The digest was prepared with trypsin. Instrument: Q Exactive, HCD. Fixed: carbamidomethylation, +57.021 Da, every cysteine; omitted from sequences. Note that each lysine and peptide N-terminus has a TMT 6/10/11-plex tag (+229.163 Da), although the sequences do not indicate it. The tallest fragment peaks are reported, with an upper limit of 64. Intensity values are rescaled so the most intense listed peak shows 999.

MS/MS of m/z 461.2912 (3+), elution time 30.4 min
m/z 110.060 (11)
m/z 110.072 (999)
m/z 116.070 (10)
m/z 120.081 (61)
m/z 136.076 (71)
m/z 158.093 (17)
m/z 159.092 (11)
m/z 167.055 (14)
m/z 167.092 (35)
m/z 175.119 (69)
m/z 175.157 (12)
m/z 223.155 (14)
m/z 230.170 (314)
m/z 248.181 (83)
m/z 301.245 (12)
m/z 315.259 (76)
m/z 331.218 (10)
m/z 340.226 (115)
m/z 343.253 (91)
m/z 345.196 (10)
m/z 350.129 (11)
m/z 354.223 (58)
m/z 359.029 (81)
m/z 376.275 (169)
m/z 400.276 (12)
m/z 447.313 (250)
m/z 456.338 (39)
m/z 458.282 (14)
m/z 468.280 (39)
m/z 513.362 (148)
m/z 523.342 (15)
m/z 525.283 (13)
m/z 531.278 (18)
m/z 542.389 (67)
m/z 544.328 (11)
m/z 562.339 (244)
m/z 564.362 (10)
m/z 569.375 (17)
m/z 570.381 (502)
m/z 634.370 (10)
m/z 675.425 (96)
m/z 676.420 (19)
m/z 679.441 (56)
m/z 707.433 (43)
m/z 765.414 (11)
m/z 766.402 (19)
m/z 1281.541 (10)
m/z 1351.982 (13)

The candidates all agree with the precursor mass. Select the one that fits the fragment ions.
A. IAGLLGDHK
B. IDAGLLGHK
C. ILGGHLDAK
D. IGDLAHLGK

C = ILGGHLDAK.

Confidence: confident
Fragment ions: 110.072 = imm. H | 230.170 = intact tag | 315.259 = a1 | 343.253 = b1 | 354.223 = b5++ | 376.275 = y1 | 447.313 = y2 | 456.338 = b2 | 468.280 = b7++ | 513.362 = b3 | 542.389 = a4 | 544.328 = y3-H2O | 562.339 = y3 | 570.381 = b4 | 675.425 = y4 | 679.441 = a5 | 707.433 = b5